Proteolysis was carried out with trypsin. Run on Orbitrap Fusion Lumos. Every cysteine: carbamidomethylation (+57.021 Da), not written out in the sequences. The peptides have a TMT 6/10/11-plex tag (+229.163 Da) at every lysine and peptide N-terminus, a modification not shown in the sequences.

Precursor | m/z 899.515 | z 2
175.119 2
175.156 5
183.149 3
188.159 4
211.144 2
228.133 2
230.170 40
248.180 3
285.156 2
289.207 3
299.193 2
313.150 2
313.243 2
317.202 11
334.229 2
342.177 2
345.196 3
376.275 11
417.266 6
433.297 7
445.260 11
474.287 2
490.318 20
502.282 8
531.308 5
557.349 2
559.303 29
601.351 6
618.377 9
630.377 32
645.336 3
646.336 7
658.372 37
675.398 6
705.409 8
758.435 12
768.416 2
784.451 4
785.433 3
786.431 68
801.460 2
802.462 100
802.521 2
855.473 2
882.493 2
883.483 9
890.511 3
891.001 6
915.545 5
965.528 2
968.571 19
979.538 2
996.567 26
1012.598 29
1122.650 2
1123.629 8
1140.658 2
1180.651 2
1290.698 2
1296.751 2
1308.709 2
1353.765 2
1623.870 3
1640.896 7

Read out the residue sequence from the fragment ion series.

The precursor m/z of 899.515 at charge 2+ translates to a neutral mass of 1797.015 Da.

We read the y series from the C-terminus, starting from water plus a proton (19.018):
y1 376.275: +357.257 = K(+229.16)
y2 433.297: +57.022 = G
y3 490.318: +57.021 = G
y4 618.377: +128.059 = Q
y5 705.409: +87.032 = S
y6 802.462: +97.053 = P
y7 915.545: +113.083 = L/I
y8 1012.598: +97.053 = P
y9 1140.658: +128.060 = Q
y 1296.751: +156.093 = a gap (could be R, or G + V, in either order)
y 1353.765: +57.014 = G
Between the last y ion and the whole peptide (MH+): 444.26 = a gap (could be N + T, or Q + S, after taking off the terminal +229.16, in either order)

From a start of one proton (1.007), the b ions read from the N-terminal end:
b1 317.202: +316.195 = S with the terminal +229.16
b2 445.260: +128.058 = Q
b3 502.282: +57.022 = G
b4 559.303: +57.021 = G
b5 658.372: +99.069 = V
b6 786.431: +128.059 = Q
b7 883.483: +97.052 = P
b8 996.567: +113.084 = L/I
b10 1180.651: +184.084 = a gap (could be P + S, in either order)
b11 1308.709: +128.058 = Q
Final b -> MH+ less water: 471.30 = a gap (could be K(+229.16) + N, in either order)

The spectrum is assigned to SQGGVQPIPSQGGK, calculated mass 1797.015 Da. Telling L from I takes more than these masses.

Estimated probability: 99%
Fragment assignments: 183.149 [internal PI-CO]; 211.144 [internal PI]; 228.133 [internal VQ]; 230.170 [whole tag]; 285.156 [internal GVQ]; 289.207 [a1]; 313.150 [internal PSQ]; 317.202 [b1]; 342.177 [internal QGGV]; 376.275 [y1]; 417.266 [a2]; 433.297 [y2]; 445.260 [b2]; 474.287 [a3]; 490.318 [y3]; 502.282 [b3]; 531.308 [a4]; 559.303 [b4]; 601.351 [y4-NH3]; 618.377 [y4]; 630.377 [a5]; 658.372 [b5]; 705.409 [y5]; 758.435 [a6]; 768.416 [b6-H2O]; 784.451 [y6-H2O]; 785.433 [y6-NH3]; 786.431 [b6]; 802.462 [y6]; 883.483 [b7]; 890.511 [precursor-H2O++]; 891.001 [precursor-NH3++]; 915.545 [y7]; 968.571 [a8]; 979.538 [b8-NH3]; 996.567 [b8]; 1012.598 [y8]; 1122.650 [y9-H2O]; 1123.629 [y9-NH3]; 1140.658 [y9]; 1180.651 [b10]; 1290.698 [b11-H2O]; 1296.751 [y11]; 1308.709 [b11]; 1353.765 [y12]